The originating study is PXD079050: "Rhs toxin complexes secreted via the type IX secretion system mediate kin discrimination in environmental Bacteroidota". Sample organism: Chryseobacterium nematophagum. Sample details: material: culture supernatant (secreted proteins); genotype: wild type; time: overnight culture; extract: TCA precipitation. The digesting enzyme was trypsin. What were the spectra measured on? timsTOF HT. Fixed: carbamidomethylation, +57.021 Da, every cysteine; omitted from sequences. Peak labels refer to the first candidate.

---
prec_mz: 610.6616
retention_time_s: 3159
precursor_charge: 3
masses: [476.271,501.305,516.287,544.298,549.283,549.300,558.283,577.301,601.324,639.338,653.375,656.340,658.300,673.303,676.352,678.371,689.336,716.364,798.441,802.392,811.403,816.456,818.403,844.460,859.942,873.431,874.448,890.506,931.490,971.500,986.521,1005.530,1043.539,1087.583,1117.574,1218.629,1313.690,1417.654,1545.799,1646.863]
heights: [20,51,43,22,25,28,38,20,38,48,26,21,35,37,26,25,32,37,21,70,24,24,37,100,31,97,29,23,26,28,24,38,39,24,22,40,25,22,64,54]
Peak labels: y4 at 476.271 | a6 at 549.300 | b6 at 577.301 | y5 at 639.338 | b7-H2O at 656.340 | y6 at 802.392 | a9 at 816.456 | b9 at 844.460 | y7 at 873.431 | y8 at 986.521 | y9 at 1043.539
Interpretation: IASGFTPLGIAYYETVK
How sure: 90%
Elemental formula: C87H132N18O25
Calculated mass: 1828.9611 Da
Share of listed intensity explained: 34%
Backbone bonds with an ion: 7 of 16
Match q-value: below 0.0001
From protein: GLPGLI family protein (D1632_01950, A0A3M7LDD4)
Taxon: Chryseobacterium nematophagum
Precursor neutral mass: 1828.963 Da
Order not fixed by the main ion series: I1-T6, P7-L8, E14-K17
Apparently also in the isolation window: IATLDVMGVLDAMPEKK/3 at m/z 610.99, with y4 at 501.305 | y7 at 818.403 | y8 at 931.490 | y10 at 1087.583 | y11 at 1218.629 | y14 at 1545.799